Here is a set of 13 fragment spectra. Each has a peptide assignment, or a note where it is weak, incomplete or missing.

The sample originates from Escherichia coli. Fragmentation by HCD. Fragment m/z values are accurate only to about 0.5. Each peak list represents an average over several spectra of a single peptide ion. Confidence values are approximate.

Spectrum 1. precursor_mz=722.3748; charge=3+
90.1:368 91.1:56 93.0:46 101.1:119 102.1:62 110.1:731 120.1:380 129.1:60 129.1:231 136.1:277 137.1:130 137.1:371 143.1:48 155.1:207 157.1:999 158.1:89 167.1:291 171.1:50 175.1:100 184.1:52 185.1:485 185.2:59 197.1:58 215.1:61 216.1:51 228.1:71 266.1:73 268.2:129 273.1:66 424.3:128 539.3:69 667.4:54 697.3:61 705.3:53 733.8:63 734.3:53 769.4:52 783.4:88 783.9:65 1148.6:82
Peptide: AIVGSGAFAHS(cam)SGIH(cam)QDGVLK
Confidence: doubtful, 25%
Alternatives: AIVGSGAFAH(cam)S(cam)SGIHQDGVLK, doubtful, 25%; AIVGSGAFAHS(cam)SGIHQD(cam)GVLK, doubtful, 10%
The peaks do not settle the modification site.
Fragment matches, taking the likeliest candidate: 185.1 (b2) | 129.1 (y1-H2O) | 167.1 (b2-H2O) | 157.1 (a2) | 110.1 (imm(H)) | 120.1 (imm(F))

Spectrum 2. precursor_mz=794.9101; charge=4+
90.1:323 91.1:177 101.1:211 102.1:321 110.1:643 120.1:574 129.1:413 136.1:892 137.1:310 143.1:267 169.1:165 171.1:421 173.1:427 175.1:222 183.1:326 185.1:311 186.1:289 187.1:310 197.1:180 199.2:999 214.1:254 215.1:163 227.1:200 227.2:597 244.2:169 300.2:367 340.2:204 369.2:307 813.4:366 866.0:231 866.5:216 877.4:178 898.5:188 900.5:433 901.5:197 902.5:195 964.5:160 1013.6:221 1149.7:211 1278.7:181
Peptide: ILIGEVTVVDESEPFAHEK(ox)LSPTLAMYR(ox)
Confidence: tentative, 60%
Fragment matches: 227.2 (b2) | 340.2 (b3) | 898.5 (b25+++) | 173.1 (y1-H2O) | 199.2 (a2) | 110.1 (imm(H)) | 120.1 (imm(F)) | 136.1 (imm(Y))

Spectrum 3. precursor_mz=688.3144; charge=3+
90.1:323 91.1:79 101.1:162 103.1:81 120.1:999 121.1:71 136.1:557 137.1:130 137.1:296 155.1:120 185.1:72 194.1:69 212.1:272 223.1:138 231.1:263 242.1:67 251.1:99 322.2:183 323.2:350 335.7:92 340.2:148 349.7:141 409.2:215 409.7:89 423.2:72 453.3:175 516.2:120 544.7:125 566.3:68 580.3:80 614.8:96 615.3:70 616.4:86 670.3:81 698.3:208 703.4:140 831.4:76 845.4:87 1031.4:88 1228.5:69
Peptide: FM(cam)GR(cam)DE(cam)FADGASYLQGK
Confidence: doubtful, 10%
Alternatives: FM(cam)GR(cam)D(cam)EFADGASYLQGK, doubtful, 10%; (cam)-FM(cam)GR(cam)DEFADGASYLQGK, doubtful, 10%; FM(cam)GR(cam)DEFAD(cam)GASYLQGK, doubtful, 10%
The peaks do not settle the modification site.
Fragment matches, taking the likeliest candidate: 103.1 (y2++) | 223.1 (y4++) | 703.4 (b5-H2O) | 120.1 (imm(F)) | 136.1 (imm(Y))

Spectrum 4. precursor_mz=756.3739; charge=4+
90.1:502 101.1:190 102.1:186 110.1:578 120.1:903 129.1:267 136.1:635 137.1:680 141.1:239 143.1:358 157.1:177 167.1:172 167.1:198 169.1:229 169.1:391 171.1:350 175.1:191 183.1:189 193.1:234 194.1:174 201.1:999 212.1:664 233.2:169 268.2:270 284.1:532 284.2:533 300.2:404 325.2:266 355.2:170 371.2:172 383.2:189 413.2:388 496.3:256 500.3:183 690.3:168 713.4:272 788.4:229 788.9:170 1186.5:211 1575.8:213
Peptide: DIALTIPNLPADEVPVGK(deam)DEN(deam)DN(deam)VEVSR
Confidence: doubtful, 20%
Alternatives: DIALTIPN(deam)LPADEVPVGK(deam)DENDN(deam)VEVSR, doubtful, 20%; DIALTIPN(deam)LPADEVPVGK(deam)DEN(deam)DNVEVSR, doubtful, 15%
The peaks do not settle the modification site.
Fragment matches, taking the likeliest candidate: 175.1 (y1) | 300.2 (b3) | 413.2 (b4) | 157.1 (y1-H2O) | 496.3 (b5-H2O) | 201.1 (a2)

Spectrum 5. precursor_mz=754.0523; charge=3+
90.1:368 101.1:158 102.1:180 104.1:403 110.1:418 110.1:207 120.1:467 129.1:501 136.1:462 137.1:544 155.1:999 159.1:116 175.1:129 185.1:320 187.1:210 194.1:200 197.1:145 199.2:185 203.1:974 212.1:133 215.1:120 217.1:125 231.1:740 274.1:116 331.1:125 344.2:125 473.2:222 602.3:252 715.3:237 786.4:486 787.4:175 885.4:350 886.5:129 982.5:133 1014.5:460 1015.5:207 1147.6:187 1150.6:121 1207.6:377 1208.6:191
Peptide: VMLLGSGELGK(cam)EVAIE(cam)C(cam)QR(cam)
Confidence: doubtful, 25%
Alternatives: VMLLGSGELGK(cam)E(cam)VAIEC(cam)QR(cam), doubtful, 20%; VMLLGSGELGKE(cam)VAIE(cam)C(cam)QR(cam), doubtful, 5%; VMLLGSGE(cam)LGK(cam)EVAIEC(cam)QR(cam), doubtful, 5%
The peaks do not settle the modification site.
Fragment matches, taking the likeliest candidate: 602.3 (y15+++) | 231.1 (b2) | 344.2 (b3) | 215.1 (y1-NH3) | 203.1 (a2) | 104.1 (imm(M))

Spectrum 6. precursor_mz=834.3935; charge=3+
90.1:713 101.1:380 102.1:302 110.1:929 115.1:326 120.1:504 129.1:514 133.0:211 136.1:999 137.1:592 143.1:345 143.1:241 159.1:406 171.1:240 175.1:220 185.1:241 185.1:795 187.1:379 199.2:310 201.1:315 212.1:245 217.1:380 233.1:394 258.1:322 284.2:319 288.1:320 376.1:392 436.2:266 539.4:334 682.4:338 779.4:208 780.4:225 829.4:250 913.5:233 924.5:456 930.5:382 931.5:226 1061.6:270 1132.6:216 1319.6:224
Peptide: (cam)-LSPYDAAC(cam)AGC(cam)VAHGAAADVLAAR(cam)
Confidence: doubtful, 30%
Alternatives: LSPYDAAC(cam)AGC(cam)VAHGAAAD(cam)VLAAR(cam), doubtful, 10%
The peaks do not settle the modification site.
Fragment matches, taking the likeliest candidate: 171.1 (b1) | 258.1 (b2) | 143.1 (a1) | 110.1 (imm(H)) | 136.1 (imm(Y))

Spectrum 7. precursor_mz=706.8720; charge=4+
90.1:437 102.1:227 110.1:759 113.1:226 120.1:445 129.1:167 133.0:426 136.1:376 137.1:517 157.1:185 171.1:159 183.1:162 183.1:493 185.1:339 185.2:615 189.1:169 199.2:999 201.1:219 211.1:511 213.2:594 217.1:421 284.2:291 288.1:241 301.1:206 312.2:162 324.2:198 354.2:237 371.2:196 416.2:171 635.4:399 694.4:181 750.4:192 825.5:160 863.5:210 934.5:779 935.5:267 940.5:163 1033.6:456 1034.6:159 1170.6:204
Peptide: (cam)-LLLS(cam)EACPLILDYH(cam)VALDNAR(cam)EK
Confidence: doubtful, 30%
Alternatives: (cam)-LLLS(cam)EACPLILDYHVALDNAR(cam)E(cam)K, doubtful, 10%; (cam)-LLLS(cam)EACPLILDYHVALD(cam)NAR(cam)EK, doubtful, 10%; (cam)-LLLS(cam)EACPLILD(cam)YHVALDNAR(cam)EK, doubtful, 5%
The peaks do not settle the modification site.
Fragment matches, taking the likeliest candidate: 171.1 (b1) | 284.2 (b2) | 371.2 (b6++) | 129.1 (y1-H2O) | 136.1 (imm(Y))

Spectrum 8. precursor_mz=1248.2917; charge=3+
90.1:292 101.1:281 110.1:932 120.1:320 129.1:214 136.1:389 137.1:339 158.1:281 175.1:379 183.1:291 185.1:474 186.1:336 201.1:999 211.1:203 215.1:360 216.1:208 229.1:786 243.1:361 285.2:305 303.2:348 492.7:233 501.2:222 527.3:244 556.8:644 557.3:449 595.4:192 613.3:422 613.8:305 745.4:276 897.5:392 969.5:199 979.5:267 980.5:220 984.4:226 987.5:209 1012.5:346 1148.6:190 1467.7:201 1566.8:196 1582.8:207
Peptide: EVLPPQHNC(cam)LHQLWSALSTTEK(cam)DQLE(cam)QITR(cam)
Confidence: doubtful, 20%
Alternatives: EVLPPQHNC(cam)LHQLWSALSTTEK(cam)D(cam)QLEQITR(cam), doubtful, 5%; EVLPPQHNC(cam)LH(cam)QLWSALSTTEK(cam)DQLEQITR(cam), doubtful, 5%; EVLPPQHNC(cam)LHQLWSALSTTE(cam)K(cam)DQLEQITR(cam), doubtful, 5%
The peaks do not settle the modification site.
Fragment matches, taking the likeliest candidate: 501.2 (y7++) | 229.1 (b2) | 1566.8 (b13) | 1012.5 (b17++) | 215.1 (y1-NH3) | 557.3 (y4-NH3) | 984.4 (y7-NH3) | 211.1 (b2-H2O) | 897.5 (b8-H2O) | 201.1 (a2) | 110.1 (imm(H))

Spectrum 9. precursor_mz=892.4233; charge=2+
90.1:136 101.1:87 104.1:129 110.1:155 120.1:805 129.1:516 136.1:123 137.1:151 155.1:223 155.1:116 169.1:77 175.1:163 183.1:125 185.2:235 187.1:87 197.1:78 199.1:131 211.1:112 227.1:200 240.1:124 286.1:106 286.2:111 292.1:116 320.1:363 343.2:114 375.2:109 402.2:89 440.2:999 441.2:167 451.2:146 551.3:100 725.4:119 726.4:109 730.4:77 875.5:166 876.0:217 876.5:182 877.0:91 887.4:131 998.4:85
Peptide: VIN(deam)GFMIQGGGFEPGMK(deam)
Confidence: tentative, 50%
Alternatives: VINGFMIQ(deam)GGGFEPGMK(deam), doubtful, 10%
The peaks do not settle the modification site.
Fragment matches, taking the likeliest candidate: 887.4 (b8-NH3) | 185.2 (a2) | 104.1 (imm(M)) | 120.1 (imm(F))

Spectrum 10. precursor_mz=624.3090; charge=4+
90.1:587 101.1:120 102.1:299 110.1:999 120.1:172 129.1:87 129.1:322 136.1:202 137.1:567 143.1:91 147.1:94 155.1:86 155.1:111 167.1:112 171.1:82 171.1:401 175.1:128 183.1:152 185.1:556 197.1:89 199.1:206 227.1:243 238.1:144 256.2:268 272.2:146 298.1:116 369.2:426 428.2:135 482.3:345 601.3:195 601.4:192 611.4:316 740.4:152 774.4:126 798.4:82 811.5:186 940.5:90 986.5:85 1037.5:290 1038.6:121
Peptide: no peptide assigned

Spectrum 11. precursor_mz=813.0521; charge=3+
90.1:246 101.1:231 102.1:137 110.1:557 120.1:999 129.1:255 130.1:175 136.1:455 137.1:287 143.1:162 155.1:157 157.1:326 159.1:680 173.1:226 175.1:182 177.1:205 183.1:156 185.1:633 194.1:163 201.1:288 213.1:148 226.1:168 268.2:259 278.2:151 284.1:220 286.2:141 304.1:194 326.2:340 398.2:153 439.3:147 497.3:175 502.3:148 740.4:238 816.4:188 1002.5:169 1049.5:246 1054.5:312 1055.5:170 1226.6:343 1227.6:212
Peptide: LATAWEGFTK(cm)GDWQNEVNVR(cm)
Confidence: tentative, 60%
Fragment matches: 185.1 (b2) | 286.2 (b3) | 268.2 (b3-H2O) | 816.4 (b14-H2O++) | 157.1 (a2) | 120.1 (imm(F)) | 159.1 (imm(W))

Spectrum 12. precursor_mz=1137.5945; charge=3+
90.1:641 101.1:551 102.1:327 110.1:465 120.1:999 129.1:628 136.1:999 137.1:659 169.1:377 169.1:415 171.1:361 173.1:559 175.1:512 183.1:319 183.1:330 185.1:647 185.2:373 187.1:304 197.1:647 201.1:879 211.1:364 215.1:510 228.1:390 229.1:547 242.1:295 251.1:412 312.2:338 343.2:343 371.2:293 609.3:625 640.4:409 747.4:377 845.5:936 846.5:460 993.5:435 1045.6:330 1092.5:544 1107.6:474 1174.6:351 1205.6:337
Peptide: LSNPVRLVK(succ)DYLDGVDVAEGELVVLENVR(succ)
Confidence: tentative, 60%
Fragment matches: 201.1 (b2) | 1107.6 (b9) | 1092.5 (b19++) | 173.1 (a2) | 136.1 (imm(Y))

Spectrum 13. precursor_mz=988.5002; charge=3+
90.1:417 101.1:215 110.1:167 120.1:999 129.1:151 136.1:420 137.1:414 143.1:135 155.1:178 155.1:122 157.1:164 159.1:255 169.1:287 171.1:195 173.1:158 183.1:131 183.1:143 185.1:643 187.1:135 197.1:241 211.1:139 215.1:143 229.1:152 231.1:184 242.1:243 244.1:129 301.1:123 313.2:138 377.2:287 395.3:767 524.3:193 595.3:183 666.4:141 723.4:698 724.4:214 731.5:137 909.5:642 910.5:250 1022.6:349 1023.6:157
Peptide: K(deam)LNMGPEFLSAFTVGDQ(deam)LLWGAAEPLR(cit)
Confidence: tentative, 40%
Alternatives: K(deam)LN(deam)MGPEFLSAFTVGDQLLWGAAEPLR(cit), doubtful, 15%
The peaks do not settle the modification site.
Fragment matches, taking the likeliest candidate: 595.3 (b11++) | 215.1 (a2) | 120.1 (imm(F)) | 159.1 (imm(W))